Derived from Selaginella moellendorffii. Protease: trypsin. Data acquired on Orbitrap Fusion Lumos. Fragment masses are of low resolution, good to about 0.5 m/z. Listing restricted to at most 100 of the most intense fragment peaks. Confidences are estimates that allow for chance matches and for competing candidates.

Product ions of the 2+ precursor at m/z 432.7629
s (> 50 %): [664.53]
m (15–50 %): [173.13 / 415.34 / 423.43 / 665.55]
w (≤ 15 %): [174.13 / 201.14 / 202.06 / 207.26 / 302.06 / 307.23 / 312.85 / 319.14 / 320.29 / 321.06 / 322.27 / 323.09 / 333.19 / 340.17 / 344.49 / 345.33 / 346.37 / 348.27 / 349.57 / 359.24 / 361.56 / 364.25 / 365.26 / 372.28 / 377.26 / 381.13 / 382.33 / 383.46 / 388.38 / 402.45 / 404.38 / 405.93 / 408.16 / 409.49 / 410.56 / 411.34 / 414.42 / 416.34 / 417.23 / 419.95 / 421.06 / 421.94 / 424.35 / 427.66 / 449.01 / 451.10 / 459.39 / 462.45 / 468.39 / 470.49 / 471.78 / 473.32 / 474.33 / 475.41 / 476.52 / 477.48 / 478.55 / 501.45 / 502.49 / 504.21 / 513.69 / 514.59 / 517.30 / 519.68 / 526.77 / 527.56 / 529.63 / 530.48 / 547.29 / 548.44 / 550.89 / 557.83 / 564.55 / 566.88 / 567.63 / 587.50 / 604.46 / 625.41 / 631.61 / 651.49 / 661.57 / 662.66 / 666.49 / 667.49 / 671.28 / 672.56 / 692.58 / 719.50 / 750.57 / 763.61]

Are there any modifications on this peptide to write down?
No modification to report.

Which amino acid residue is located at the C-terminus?
Lysine, K.

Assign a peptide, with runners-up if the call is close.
{"SLYLALGK": "85%"}

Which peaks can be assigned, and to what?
{"a2": 173.13, "b2": 201.14, "b3": 364.25, "b3 M+1": 365.26, "y4": 388.38, "parent-H2O^2": 423.43, "b4": 477.48, "y5": 501.45, "y5 M+1": 502.49, "b5": 548.44, "b6": 661.57, "b6 M+1": 662.66, "y6": 664.53, "y6 M+1": 665.55}

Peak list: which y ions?
y4, y5 and y6.

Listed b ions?
b2, b3, b4, b5 and b6.

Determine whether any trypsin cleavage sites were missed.
The peptide contains none.